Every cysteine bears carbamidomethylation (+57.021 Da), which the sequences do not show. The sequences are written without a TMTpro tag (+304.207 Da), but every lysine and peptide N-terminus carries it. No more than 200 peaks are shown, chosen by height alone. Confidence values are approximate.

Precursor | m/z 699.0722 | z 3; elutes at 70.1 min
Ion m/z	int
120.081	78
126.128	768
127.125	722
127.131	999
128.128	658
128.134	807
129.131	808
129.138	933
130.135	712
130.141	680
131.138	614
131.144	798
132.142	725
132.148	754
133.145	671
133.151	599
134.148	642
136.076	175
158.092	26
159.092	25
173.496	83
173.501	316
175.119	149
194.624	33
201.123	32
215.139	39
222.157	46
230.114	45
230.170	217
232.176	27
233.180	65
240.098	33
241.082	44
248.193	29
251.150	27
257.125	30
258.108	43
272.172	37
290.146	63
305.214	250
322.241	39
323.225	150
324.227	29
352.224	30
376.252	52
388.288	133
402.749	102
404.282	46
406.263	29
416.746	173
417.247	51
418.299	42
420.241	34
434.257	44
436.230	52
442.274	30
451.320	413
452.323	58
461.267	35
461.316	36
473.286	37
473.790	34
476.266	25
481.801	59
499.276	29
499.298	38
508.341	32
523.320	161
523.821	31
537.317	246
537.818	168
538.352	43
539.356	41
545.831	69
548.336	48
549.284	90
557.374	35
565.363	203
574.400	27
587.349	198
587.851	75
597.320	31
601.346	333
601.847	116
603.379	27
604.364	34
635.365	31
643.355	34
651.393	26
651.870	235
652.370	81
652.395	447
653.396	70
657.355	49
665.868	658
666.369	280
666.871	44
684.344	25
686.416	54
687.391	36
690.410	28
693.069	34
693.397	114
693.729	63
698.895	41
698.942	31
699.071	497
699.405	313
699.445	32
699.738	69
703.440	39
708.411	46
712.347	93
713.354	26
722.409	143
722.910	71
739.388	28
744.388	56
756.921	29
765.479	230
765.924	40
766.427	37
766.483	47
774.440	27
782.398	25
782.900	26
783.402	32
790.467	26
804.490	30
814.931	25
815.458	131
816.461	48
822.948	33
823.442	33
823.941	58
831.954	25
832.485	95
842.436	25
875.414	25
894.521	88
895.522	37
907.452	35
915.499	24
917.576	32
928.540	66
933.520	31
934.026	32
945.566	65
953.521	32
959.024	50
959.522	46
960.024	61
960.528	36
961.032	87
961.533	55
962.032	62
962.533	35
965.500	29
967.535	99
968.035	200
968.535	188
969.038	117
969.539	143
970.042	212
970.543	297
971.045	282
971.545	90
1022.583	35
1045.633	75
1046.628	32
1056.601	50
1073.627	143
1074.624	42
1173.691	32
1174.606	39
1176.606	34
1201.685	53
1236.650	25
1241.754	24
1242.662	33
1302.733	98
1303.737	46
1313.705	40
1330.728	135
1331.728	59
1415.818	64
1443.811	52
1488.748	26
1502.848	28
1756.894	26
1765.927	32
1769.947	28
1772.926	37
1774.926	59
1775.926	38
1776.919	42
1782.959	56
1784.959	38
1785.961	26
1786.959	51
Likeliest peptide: RLEELQQELSNK
ID confidence: high
Not ruled out: none found
Mods: only the fixed ones | Bonds covered: 11 of 11 | Protein match: Leucine rich repeat containing 45 (Lrrc45, A0A0G2K878) | Position in protein: 615-626 | Order not shown by the fragments: none
Assignments: 126.128 reporter ion, 127.125 reporter ion, 127.131 reporter ion, 128.128 reporter ion, 128.134 reporter ion, 129.131 reporter ion, 129.138 reporter ion, 130.135 reporter ion, 130.141 reporter ion, 131.138 reporter ion, 131.144 reporter ion, 132.142 reporter ion, 132.148 reporter ion, 133.145 reporter ion, 133.151 reporter ion, 134.148 reporter ion, 201.123 int(LS), 230.114 int(QE-CO), 240.098 int(QE-H2O), 257.125 int(QQ), 258.108 int(QE), 305.214 intact tag, 352.224 b3^2, 416.746 b4^2, 417.247 b4^2 iso1, 451.320 y1, 452.323 y1 iso1, 461.316 b1, 473.286 b5^2, 473.790 b5^2 iso1, 537.317 b6^2, 537.818 b6^2 iso1, 548.336 y2-NH3, 557.374 b2-NH3, 565.363 y2, 574.400 b2, 601.346 b7^2, 601.847 b7^2 iso1, 635.365 y3-NH3, 652.395 y3, 653.396 y3 iso1, 657.355 b8-NH3^2, 665.868 b8^2, 666.369 b8^2 iso1, 666.871 b8^2 iso2, 686.416 b3-NH3, 693.069 prec-H2O^3, 693.397 prec-NH3^3, 693.729 prec-NH3^3 iso1, 699.071 prec^3, 699.405 prec^3 iso1, 699.738 prec^3 iso2, 703.440 b3, 722.409 b9^2, 722.910 b9^2 iso1, 756.921 b10-H2O^2, 765.479 y4, 765.924 b10^2, 766.427 b10^2 iso1, 766.483 y4 iso1, 804.490 a4, 815.458 b4-NH3, 816.461 b4-NH3 iso1, 822.948 b11^2, 832.485 b4, 894.521 y5, 895.522 y5 iso1, 917.576 a5, 928.540 b5-NH3, 945.566 b5, 1022.583 y6, 1045.633 a6, 1046.628 a6 iso1, 1056.601 b6-NH3, 1073.627 b6, 1074.624 b6 iso1, 1173.691 a7, 1201.685 b7, 1302.733 a8, 1303.737 a8 iso1, 1313.705 b8-NH3, 1330.728 b8, 1331.728 b8 iso1, 1415.818 a9, 1443.811 b9

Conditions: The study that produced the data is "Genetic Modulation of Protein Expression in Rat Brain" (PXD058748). The sample was obtained from Rattus norvegicus. The sample: material: whole brain. Digestion of the proteins employed trypsin. Acquisition: HCD on Orbitrap Fusion.